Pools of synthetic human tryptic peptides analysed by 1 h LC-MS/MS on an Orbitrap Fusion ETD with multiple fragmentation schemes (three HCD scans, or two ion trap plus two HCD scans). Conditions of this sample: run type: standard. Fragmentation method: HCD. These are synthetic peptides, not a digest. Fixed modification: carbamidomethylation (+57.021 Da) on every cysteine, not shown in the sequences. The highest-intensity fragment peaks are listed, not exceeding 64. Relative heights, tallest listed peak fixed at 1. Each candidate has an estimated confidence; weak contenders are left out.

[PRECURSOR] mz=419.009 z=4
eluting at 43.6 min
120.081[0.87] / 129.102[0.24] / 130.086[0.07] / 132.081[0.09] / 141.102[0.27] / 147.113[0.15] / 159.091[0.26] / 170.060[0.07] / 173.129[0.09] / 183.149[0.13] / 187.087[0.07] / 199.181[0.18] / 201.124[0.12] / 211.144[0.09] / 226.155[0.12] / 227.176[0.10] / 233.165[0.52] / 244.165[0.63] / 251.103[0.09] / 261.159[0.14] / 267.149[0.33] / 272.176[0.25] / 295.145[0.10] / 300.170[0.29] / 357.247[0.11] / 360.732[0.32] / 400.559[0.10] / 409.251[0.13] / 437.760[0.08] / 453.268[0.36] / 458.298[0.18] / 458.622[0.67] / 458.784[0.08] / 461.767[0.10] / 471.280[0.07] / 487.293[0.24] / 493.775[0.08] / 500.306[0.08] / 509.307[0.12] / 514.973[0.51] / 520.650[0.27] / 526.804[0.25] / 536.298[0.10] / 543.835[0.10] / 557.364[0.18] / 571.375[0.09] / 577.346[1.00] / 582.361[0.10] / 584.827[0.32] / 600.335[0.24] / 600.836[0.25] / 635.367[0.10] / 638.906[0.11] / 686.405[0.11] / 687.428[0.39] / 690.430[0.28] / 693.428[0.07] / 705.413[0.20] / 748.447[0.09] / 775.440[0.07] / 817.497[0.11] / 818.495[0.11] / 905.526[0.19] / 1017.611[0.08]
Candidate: IWPLIKHVEVTLPK, probability 0.99
Modifications: none
Elemental formula: C82H133N19O18
Theoretical neutral mass: 1672.0076 Da
Residues the ladder does not order: I5-K6, H7-V8
Assignments:
mz,ion
458.622,y12 3+
244.165,y2
687.428,y12 2+
300.170,b2
520.650,y13 3+
159.091,imm. W
272.176,a2
129.102,y1-H2O
557.364,y5
458.298,y4
147.113,y1
226.155,y2-H2O
686.405,y6
638.906,y11 2+
357.247,y3
461.767,y8 2+
582.361,y10 2+
130.086,y1-NH3